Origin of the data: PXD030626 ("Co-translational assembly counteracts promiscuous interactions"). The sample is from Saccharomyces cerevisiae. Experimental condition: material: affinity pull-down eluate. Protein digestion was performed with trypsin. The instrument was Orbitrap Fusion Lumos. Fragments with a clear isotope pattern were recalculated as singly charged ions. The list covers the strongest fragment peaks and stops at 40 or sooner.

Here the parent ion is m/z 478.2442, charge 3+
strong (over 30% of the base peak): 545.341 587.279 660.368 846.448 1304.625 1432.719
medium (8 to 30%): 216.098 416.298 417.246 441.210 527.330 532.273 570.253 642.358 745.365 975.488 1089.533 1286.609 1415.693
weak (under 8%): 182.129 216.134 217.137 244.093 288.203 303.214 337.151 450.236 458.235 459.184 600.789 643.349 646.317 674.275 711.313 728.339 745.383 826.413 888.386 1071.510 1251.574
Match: KSQNEWDELRK
Probability: 99%
Modified residues: none; Formula: C61H97N19O21; Monoisotopic mass: 1431.7106 Da; Intensity explained: 78%; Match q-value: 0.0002; Protein: Nucleoporin NUP82 (NUP82, P40368); Residues: 675-685
What each peak is: [(216.098, "int. SQ"), (216.134, "b2"), (244.093, "int. NE"), (303.214, "y2"), (416.298, "y3"), (441.210, "b4-17"), (458.235, "b4"), (459.184, "int. SQNE"), (527.330, "y4-18"), (545.341, "y4"), (570.253, "b5-17"), (587.279, "b5"), (600.789, "y9-17(2+)"), (642.358, "y5-18"), (660.368, "y5"), (846.448, "y6"), (888.386, "b7"), (975.488, "y7"), (1089.533, "y8"), (1286.609, "b10"), (1304.625, "y10"), (1432.719, "parent")]